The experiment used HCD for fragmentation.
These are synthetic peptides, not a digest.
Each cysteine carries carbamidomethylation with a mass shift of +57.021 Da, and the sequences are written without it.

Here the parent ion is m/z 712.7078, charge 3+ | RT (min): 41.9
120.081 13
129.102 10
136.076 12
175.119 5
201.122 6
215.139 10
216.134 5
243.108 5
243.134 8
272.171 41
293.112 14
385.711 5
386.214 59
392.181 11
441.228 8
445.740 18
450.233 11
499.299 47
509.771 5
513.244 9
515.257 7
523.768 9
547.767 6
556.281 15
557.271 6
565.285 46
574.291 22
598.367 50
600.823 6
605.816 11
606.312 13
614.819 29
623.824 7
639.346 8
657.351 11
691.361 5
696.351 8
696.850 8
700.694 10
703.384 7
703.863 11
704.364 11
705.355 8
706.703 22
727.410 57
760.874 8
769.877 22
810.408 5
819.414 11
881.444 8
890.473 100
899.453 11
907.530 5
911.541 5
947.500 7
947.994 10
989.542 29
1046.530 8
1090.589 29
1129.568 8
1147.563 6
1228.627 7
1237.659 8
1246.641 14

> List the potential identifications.
ELSKAQNQFTVYEVLNPR (0.99)

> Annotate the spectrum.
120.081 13 immonium F
129.102 10 none
136.076 12 immonium Y
175.119 5 y1
201.122 6 internal LS
215.139 10 a2
216.134 5 internal SK
243.108 5 internal QN
243.134 8 b2
272.171 41 y2
293.112 14 internal YE
385.711 5 none
386.214 59 y3
392.181 11 internal VYE
441.228 8 none
445.740 18 y7^2+
450.233 11 b8^2+
499.299 47 y4
509.771 5 none
513.244 9 none
515.257 7 b9-NH3^2+
523.768 9 b9^2+
547.767 6 none
556.281 15 none
557.271 6 none
565.285 46 b10-H2O^2+
574.291 22 b10^2+
598.367 50 y5
600.823 6 none
605.816 11 none
606.312 13 none
614.819 29 b11-H2O^2+
623.824 7 b11^2+
639.346 8 b6-H2O
657.351 11 b6
691.361 5 none
696.351 8 b12-H2O^2+
696.850 8 b12-NH3^2+
700.694 10 none
703.384 7 none
703.863 11 none
704.364 11 none
705.355 8 b12^2+
706.703 22 p-H2O^3+
727.410 57 y6
760.874 8 b13-H2O^2+
769.877 22 b13^2+
810.408 5 b14-H2O^2+
819.414 11 b14^2+
881.444 8 b8-H2O
890.473 100 y7
899.453 11 b8
907.530 5 none
911.541 5 none
947.500 7 y16^2+
947.994 10 y16^2+ 13C
989.542 29 y8
1046.530 8 b9
1090.589 29 y9
1129.568 8 b10-H2O
1147.563 6 b10
1228.627 7 b11-H2O
1237.659 8 y10
1246.641 14 b11